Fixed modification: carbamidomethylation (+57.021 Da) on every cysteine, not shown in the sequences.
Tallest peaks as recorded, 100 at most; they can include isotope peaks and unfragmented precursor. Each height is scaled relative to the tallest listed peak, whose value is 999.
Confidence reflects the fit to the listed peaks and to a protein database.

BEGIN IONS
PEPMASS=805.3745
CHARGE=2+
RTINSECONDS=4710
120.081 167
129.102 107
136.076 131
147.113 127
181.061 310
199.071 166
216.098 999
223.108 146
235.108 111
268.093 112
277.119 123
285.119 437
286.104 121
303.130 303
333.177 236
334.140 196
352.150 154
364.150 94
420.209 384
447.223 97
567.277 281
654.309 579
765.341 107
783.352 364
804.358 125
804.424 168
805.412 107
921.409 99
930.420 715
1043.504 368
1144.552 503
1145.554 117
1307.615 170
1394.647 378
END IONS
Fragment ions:
y1 +K: 147.113
y3 +GE: 333.177
y4 +S: 420.209
y5 +F: 567.277
y6 +S: 654.309
y7 +E: 783.352
y8 +F: 930.420
y9 +L: 1043.504
y10 +T: 1144.552
y11 +Y: 1307.615
y12 +S: 1394.647
b2 +SQ: 216.098
b3 +S: 303.130
y1-H2O: 129.102
y7-H2O: 765.341
b2-NH3: 199.071
b3-H2O: 285.119
b3-NH3: 286.104
internal-SF: 235.108
internal-FE: 277.119
internal-SYT-H2O: 334.140
internal-SYT: 352.150
internal-FES: 364.150
immonium F: 120.081
immonium Y: 136.076
y10 M+1: 1145.554
Candidate sequences:
1. SQSYTLFESFSGEK: 99%
Molecular formula: C72H104N16O26
Theoretical neutral mass: 1608.7308 Da
Mass error: +2.3 ppm
Intensity explained: 86%
Backbone bonds with an ion: 11 of 13
Protein match: Oncostatin-M-specific receptor subunit beta (OSMR, Q99650)
Position in protein: 272-285
Observed mass: 1608.734 Da

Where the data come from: Derived from Homo sapiens. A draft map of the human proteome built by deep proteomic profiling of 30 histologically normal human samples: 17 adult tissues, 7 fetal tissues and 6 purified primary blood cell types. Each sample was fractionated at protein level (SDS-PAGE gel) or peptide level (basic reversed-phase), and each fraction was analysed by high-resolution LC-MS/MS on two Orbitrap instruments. Sample conditions: clinical group: histologically normal; time: fetal; material: placenta; extract: basic reversed-phase peptide fractionation; method: basic reversed-phase fractionation, LTQ Orbitrap Elite; fraction: 22. MS2 fragmentation method: HCD.